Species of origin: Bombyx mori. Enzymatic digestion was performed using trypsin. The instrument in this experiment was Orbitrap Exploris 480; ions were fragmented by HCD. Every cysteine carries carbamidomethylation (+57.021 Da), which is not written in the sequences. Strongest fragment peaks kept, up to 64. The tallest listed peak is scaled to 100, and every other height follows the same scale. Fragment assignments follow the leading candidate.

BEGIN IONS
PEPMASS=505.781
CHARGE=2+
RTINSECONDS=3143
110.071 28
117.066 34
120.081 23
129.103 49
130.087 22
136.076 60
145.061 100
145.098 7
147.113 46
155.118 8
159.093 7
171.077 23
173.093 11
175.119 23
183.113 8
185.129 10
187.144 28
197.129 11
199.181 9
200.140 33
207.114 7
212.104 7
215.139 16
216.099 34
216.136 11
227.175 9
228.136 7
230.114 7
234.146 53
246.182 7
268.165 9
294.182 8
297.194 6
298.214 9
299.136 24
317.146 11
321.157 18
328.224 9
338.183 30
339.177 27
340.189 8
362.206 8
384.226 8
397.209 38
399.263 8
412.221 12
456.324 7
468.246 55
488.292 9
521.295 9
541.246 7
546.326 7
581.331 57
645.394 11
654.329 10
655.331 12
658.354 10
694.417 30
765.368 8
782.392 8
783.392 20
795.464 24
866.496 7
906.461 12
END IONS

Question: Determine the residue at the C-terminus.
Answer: That is lysine (K).

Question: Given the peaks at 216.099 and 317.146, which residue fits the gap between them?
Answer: Measured gap 101.047 versus residue mass 101.048: a match to threonine (T).

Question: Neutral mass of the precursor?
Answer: The neutral mass is 1009.547 Da, from (m/z − 1.00728) × 2.

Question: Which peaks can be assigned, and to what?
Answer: y1 +K 147.113, y2 +S 234.146, y3 +Y 397.209, y4 +A 468.246, y5 +I 581.331, y6 +L 694.417, y7 +T 795.464, y8 +A 866.496, b2 +SG 145.061, b3 +A 216.099, b4 +T 317.146, y1-H2O 129.103, y1-NH3 130.087, y2-H2O 216.136, b4-H2O 299.136, b5-H2O 412.221, a2 117.066, int(AT-CO) 145.098, int(AT) 173.093, int(IA) 185.129, int(TL-CO) 187.144, int(TL-H2O) 197.129, int(LI-CO) 199.181, int(GAT-H2O) 212.104, int(TL) 215.139, int(LI) 227.175, int(GAT) 230.114, int(LIA) 298.214, int(TLI) 328.224, int(ATLI) 399.263, immonium Y 136.076

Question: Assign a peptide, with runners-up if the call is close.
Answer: SGATLIAYSK
Probability: 0.99

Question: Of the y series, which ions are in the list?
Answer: y1, y2, y3, y4, y5, y6, y7 and y8.

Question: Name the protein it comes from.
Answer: ZP domain-containing protein (A0A8R2R2X4), residues 315 to 324; number of other genes with the same peptide: 9.

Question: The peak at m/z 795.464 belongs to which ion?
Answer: Peak m/z 795.464 -> y7: the last 7 residues (TLIAYSK), charge 1+.

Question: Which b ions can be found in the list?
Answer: b2, b3 and b4.